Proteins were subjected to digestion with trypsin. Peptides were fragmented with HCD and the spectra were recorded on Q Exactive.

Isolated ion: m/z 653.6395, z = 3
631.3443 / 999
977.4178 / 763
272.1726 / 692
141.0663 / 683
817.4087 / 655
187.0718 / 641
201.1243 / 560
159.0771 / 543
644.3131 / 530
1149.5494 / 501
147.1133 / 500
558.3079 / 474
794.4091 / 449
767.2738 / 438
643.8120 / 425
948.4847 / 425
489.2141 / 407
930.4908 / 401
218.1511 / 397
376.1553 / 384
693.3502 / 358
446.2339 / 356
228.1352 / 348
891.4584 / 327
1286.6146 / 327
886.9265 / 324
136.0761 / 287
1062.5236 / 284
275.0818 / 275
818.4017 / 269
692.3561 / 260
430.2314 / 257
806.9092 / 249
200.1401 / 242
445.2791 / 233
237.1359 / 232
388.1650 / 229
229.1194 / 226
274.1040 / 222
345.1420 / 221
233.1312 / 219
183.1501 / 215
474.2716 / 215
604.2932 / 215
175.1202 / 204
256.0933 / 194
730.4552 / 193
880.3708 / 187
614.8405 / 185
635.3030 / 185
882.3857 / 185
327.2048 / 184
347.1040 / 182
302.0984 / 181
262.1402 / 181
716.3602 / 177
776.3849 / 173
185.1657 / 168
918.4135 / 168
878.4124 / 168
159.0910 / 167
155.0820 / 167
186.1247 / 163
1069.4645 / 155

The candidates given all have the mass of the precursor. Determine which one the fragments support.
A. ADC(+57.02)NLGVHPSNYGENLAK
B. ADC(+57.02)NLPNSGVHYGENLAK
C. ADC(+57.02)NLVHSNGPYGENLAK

C fits best. Totals of matched b and y ions: 10 for A, 10 for B and 17 for C.

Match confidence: confident
Ions assigned: 147.1133 y1, 218.1511 y2, 445.2791 y4, 631.3443 y6, 794.4091 y7, 891.4584 y8, 446.2339 y8++, 948.4847 y9, 1062.5236 y10, 1149.5494 y11, 1286.6146 y12, 643.8120 y12++, 693.3502 y13++, 806.9092 y15++, 886.9265 y16++, 187.0718 b2, 347.1040 b3, 200.1401 y2-H2O, 201.1243 y2-NH3, 635.3030 y12-NH3++, 878.4124 y16-NH3++, 880.3708 b8-NH3, 159.0771 a2, 155.0820 GP internal, 228.1352 NL internal, 237.1359 VH internal, 275.0818 C(+57.02)N internal, 327.2048 NLV internal, 388.1650 C(+57.02)NL internal, 136.0761 Y immonium, 644.3131 y12++ M+1